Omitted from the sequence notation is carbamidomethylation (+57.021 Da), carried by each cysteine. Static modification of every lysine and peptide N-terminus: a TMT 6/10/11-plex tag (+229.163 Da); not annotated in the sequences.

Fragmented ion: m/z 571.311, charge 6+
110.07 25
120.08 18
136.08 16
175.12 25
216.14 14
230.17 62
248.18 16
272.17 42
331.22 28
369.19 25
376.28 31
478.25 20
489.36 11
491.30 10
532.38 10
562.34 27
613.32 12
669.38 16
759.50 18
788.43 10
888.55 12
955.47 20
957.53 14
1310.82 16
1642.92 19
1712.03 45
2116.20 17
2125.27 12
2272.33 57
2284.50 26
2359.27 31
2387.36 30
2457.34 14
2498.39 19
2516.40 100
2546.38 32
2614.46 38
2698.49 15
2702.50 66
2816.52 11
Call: TM(+15.99)QDSVEDFKTKYEEEINKR, almost certain, 99%
Modifications: oxidation on M2; Theoretical neutral mass: 3421.8211 Da; Intensity explained: 49%; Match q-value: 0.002; Protein's organism: Homo sapiens; Order not shown by the fragments: Q3-D4, S5-V6, K10-E15
Peak assignments: y(14) = 2516.40, y(16) = 2702.50, tag ion = 230.17, y(12) = 2272.33, y(13) = 2387.36, b(1) = 331.22, y(1) = 175.12, b(2) = 478.25, y(14)-18 = 2498.39, immonium F = 120.08, y(4) = 759.50, immonium Y = 136.08, y(3)^3 = 216.14, y(5) = 888.55, y(11) = 2125.27, y(2) = 532.38

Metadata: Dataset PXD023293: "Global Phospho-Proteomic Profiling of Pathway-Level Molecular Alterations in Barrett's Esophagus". Source species: Homo sapiens. Conditions of this sample: material: esophageal biopsy; multiplexed: Barrett's esophagus, paired adjacent normal and non-Barrett's control biopsies. Proteins were digested with trypsin. What were the spectra measured on? Q Exactive HF-X. Multiply charged fragments may be listed at their singly charged m/z, since the data were charge-deconvoluted.